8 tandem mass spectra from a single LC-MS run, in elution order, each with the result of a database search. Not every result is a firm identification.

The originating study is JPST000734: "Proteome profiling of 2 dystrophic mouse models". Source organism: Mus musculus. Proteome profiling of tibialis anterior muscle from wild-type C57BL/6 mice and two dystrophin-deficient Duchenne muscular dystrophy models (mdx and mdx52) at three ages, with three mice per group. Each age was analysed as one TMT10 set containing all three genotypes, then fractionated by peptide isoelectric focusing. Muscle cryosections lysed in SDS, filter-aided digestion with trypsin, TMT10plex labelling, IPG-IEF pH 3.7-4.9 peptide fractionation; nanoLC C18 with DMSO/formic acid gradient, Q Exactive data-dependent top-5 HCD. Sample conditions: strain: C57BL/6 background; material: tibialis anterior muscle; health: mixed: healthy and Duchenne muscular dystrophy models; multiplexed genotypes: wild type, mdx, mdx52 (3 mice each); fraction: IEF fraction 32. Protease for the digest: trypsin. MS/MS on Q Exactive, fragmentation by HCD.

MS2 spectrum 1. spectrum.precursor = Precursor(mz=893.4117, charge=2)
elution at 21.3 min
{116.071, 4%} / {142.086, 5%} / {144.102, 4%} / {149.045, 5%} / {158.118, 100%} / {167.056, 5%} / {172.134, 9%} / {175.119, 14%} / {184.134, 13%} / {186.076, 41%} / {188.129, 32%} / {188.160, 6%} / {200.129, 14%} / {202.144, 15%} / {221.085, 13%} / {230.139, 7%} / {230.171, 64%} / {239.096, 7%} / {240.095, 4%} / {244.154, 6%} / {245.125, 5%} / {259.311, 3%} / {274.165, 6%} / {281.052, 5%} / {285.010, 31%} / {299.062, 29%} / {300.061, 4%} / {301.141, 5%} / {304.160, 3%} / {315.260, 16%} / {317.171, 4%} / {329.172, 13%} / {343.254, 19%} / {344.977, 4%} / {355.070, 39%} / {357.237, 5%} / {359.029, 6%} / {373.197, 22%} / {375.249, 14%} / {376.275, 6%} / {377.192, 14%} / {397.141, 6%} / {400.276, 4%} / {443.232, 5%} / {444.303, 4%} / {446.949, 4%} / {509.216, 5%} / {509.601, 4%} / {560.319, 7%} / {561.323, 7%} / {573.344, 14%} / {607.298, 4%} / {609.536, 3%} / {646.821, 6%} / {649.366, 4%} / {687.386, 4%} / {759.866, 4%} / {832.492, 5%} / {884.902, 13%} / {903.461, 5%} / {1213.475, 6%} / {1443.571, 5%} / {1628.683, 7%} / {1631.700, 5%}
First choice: [+229.1629]-LTENSEESSASC[+57.0215]SR
Est. probability: 0.90
Matched peaks: 175.119 -> y1 | 230.171 -> intact tag | 245.125 -> y2-17 | 315.260 -> a1 | 343.254 -> b1 | 444.303 -> b2 | 509.216 -> y4 | 573.344 -> b3 | 687.386 -> b4 | 884.902 -> precursor-17(2+) | 903.461 -> b6 | 1213.475 -> y11 | 1443.571 -> y13

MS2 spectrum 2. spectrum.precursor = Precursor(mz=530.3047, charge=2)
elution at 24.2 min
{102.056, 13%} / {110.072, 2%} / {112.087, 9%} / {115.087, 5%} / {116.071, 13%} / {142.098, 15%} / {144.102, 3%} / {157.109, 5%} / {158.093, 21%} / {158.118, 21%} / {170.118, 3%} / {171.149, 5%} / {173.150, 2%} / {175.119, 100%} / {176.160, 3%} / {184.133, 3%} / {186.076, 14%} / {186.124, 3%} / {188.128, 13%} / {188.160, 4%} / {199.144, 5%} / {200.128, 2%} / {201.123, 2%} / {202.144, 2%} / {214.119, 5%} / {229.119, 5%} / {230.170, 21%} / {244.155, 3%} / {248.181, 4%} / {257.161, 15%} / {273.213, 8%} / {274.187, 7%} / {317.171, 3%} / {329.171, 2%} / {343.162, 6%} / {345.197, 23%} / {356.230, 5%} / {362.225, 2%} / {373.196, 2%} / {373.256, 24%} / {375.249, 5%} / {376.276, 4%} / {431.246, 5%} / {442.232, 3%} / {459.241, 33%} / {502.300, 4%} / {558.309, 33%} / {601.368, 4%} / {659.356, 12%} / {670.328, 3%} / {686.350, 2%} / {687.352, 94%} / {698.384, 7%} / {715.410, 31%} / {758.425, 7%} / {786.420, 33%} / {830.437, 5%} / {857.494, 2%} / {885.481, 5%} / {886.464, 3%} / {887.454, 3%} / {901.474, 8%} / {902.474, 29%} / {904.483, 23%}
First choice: [+229.1629]-DNVEVVR
Est. probability: 0.99
Matched peaks: 102.056 -> imm(E) | 112.087 -> imm(R-17) | 157.109 -> y1-18 | 158.093 -> y1-17 | 171.149 -> int. VV-28 | 175.119 -> y1 | 186.124 -> int. NV-28 | 199.144 -> int. VV | 201.123 -> int. VE-28 | 214.119 -> int. NV | 229.119 -> int. VE | 230.170 -> intact tag | 257.161 -> y2-17 | 274.187 -> y2 | 343.162 -> int. NVE | 345.197 -> b1 | 356.230 -> y3-17 | 373.256 -> y3 | 431.246 -> a2 | 442.232 -> int. NVEV | 459.241 -> b2 | 502.300 -> y4 | 558.309 -> b3 | 601.368 -> y5 | 659.356 -> a4 | 670.328 -> b4-17 | 687.352 -> b4 | 698.384 -> y6-17 | 715.410 -> y6 | 758.425 -> a5 | 786.420 -> b5 | 857.494 -> a6 | 885.481 -> b6

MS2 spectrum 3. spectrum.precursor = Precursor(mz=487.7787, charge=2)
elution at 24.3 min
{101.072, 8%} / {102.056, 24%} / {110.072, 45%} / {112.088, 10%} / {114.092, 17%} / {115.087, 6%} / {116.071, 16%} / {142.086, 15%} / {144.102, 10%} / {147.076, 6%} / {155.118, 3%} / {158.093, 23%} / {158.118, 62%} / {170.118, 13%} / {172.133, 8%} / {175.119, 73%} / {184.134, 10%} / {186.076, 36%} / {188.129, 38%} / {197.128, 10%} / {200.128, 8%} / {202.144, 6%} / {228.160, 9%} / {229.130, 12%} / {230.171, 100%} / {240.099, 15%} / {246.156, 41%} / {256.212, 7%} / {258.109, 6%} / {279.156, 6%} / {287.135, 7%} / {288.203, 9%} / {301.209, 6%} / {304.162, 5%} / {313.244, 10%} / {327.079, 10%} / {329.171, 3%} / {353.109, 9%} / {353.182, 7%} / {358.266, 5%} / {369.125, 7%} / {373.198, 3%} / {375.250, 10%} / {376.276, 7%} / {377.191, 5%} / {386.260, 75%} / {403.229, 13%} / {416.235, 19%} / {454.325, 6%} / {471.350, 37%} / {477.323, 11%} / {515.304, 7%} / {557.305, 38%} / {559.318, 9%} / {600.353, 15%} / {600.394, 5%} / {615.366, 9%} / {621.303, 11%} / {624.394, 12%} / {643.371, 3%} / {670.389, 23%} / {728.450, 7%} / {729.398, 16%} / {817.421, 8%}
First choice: [+229.1629]-ADALEAR
Est. probability: 0.65
Matched peaks: 102.056 -> imm(E) | 112.088 -> imm(R-17) | 158.093 -> y1-17 | 175.119 -> y1 | 229.130 -> y2-17 | 230.171 -> intact tag | 246.156 -> y2 | 301.209 -> b1 | 416.235 -> b2 | 559.318 -> y5 | 600.353 -> b4 | 729.398 -> b5

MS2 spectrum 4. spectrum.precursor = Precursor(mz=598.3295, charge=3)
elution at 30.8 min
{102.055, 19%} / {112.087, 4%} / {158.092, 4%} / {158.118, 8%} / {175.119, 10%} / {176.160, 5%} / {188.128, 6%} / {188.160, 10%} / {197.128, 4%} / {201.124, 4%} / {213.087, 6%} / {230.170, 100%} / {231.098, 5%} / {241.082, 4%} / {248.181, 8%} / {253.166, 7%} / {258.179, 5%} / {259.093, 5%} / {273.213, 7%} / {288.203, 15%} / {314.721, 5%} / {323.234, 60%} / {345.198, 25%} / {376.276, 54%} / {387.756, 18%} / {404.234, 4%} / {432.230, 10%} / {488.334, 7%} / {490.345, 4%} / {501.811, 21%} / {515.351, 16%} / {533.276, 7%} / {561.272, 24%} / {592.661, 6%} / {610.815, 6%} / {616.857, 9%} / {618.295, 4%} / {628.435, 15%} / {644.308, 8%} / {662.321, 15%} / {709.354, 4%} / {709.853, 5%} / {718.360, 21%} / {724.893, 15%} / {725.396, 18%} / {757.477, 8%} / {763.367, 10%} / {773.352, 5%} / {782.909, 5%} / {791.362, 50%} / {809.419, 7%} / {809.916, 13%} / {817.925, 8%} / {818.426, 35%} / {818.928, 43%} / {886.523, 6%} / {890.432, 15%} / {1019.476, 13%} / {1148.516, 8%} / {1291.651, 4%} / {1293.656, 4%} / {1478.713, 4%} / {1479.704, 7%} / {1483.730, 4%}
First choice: [+229.1629]-DSETEVEELRK[+229.1629]
Est. probability: 0.99
Matched peaks: 102.055 -> imm(E) | 112.087 -> imm(R-17) | 213.087 -> int. ET-18 | 230.170 -> intact tag | 231.098 -> int. ET | 241.082 -> int. EE-18 | 258.179 -> y2-17(2+) | 259.093 -> int. EE | 314.721 -> y3-17(2+) | 323.234 -> y3(2+) | 345.198 -> b1 | 376.276 -> y1 | 387.756 -> y4(2+) | 404.234 -> a2 | 432.230 -> b2 | 501.811 -> y6(2+) | 515.351 -> y2-17 | 533.276 -> a3 | 561.272 -> b3 | 616.857 -> y8(2+) | 628.435 -> y3-17 | 644.308 -> b4-18 | 662.321 -> b4 | 709.354 -> b10(2+) | 709.853 -> b10(2+) isotope | 724.893 -> y10(2+) | 725.396 -> y10(2+) isotope | 757.477 -> y4-17 | 763.367 -> a5 | 773.352 -> b5-18 | 791.362 -> b5 | 886.523 -> y5-17 | 890.432 -> b6 | 1019.476 -> b7 | 1148.516 -> b8

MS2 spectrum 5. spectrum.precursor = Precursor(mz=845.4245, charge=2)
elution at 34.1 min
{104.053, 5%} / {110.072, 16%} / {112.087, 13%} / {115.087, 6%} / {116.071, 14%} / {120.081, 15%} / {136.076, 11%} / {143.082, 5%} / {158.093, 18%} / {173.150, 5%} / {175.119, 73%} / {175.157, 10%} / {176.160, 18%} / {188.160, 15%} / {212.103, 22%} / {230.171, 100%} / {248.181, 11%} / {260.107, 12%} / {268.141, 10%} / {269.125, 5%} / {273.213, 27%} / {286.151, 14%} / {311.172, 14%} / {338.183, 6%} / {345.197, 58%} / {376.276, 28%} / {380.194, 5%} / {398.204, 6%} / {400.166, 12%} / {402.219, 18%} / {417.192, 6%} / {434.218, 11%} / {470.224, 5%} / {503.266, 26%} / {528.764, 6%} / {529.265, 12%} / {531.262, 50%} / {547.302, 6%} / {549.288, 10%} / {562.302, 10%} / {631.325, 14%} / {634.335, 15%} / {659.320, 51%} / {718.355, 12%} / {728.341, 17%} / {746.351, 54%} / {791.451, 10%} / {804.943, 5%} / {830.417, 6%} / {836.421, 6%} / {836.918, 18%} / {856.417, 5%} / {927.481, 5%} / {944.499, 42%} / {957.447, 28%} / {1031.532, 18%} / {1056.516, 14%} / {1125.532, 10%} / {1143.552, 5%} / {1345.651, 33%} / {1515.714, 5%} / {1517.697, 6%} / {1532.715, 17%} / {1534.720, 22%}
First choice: [+229.1629]-DGEQSPNVSLMQR
Est. probability: 0.99
Matched peaks: 104.053 -> imm(M) | 112.087 -> imm(R-17) | 158.093 -> y1-17 | 175.119 -> y1 | 212.103 -> int. PN | 230.171 -> intact tag | 260.107 -> int. MQ | 286.151 -> y2-17 | 311.172 -> int. PNV | 345.197 -> b1 | 398.204 -> int. SPNV | 402.219 -> b2 | 417.192 -> y3-17 | 434.218 -> y3 | 503.266 -> a3 | 531.262 -> b3 | 547.302 -> y4 | 631.325 -> a4 | 634.335 -> y5 | 659.320 -> b4 | 718.355 -> a5 | 728.341 -> b5-18 | 746.351 -> b5 | 830.417 -> y7-17 | 836.421 -> precursor-18(2+) | 836.918 -> precursor-17(2+) | 944.499 -> y8 | 957.447 -> b7 | 1031.532 -> y9 | 1056.516 -> b8 | 1125.532 -> b9-18 | 1143.552 -> b9 | 1345.651 -> y12

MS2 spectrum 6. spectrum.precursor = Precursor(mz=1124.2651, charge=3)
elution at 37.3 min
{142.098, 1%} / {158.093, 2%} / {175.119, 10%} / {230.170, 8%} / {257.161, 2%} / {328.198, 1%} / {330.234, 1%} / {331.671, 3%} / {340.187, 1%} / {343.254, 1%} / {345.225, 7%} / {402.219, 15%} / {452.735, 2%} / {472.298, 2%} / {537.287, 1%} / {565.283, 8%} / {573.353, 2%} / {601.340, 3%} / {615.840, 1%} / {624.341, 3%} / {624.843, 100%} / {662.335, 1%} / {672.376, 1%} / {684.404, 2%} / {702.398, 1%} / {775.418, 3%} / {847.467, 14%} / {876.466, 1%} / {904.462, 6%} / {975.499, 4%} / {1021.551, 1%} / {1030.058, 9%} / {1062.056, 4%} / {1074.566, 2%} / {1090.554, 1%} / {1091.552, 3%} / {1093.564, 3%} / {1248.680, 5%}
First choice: no reliable match

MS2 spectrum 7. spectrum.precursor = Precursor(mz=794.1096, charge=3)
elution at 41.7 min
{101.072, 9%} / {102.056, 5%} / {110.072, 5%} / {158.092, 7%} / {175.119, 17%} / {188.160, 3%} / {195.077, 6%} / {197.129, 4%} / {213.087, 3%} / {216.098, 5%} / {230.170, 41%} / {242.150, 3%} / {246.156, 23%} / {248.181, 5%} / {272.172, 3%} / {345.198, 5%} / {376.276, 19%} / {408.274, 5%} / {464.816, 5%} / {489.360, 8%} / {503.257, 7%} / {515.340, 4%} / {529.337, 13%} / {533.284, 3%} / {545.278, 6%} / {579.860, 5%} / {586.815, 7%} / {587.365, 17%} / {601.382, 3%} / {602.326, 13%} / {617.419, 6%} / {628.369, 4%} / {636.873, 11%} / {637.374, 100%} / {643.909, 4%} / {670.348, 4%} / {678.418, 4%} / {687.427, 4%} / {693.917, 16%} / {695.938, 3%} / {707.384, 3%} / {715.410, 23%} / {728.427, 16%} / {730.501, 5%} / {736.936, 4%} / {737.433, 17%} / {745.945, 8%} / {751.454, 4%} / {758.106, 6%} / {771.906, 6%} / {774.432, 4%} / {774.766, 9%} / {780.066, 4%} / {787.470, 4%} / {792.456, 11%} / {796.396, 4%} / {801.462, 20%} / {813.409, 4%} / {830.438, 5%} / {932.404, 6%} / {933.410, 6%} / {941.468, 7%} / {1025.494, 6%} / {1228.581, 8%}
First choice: no reliable match

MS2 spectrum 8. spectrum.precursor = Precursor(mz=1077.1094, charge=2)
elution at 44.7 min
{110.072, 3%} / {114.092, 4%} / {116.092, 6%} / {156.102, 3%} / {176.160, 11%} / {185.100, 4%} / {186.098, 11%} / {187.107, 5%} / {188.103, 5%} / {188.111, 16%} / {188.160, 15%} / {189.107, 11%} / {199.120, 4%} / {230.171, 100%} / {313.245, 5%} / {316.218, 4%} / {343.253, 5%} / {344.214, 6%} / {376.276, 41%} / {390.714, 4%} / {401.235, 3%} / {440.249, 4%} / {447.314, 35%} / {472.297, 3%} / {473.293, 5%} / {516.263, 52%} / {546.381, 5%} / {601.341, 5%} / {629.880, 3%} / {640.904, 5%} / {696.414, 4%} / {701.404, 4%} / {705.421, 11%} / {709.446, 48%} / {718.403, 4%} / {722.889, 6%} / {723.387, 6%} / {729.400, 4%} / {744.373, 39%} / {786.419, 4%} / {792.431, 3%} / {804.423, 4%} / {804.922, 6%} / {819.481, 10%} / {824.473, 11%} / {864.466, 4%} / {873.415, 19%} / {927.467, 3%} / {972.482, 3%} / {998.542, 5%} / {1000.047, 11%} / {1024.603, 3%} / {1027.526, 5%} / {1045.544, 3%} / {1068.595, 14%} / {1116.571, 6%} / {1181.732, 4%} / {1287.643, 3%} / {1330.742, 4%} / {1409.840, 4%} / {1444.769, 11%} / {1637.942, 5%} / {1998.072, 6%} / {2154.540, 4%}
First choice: [+229.1629]-NGDLDEVK[+229.1629]DYVAK[+229.1629]
Est. probability: 0.99
Matched peaks: 230.171 -> intact tag | 316.218 -> a1 | 344.214 -> b1 | 376.276 -> y1 | 401.235 -> b2 | 447.314 -> y2 | 473.293 -> int. K[+229.1629]D | 516.263 -> b3 | 546.381 -> y3 | 640.904 -> y7(2+) | 696.414 -> y8-18(2+) | 701.404 -> int. DEVK[+229.1629] | 705.421 -> y8(2+) | 709.446 -> y4 | 722.889 -> b9(2+) | 723.387 -> b9(2+) isotope | 744.373 -> b5 | 804.423 -> b10(2+) | 804.922 -> b10(2+) isotope | 819.481 -> y10(2+) | 824.473 -> y5 | 873.415 -> b6 | 972.482 -> b7 | 1068.595 -> precursor-17(2+) | 1181.732 -> y6 | 1409.840 -> y8 | 1444.769 -> b9 | 1637.942 -> y10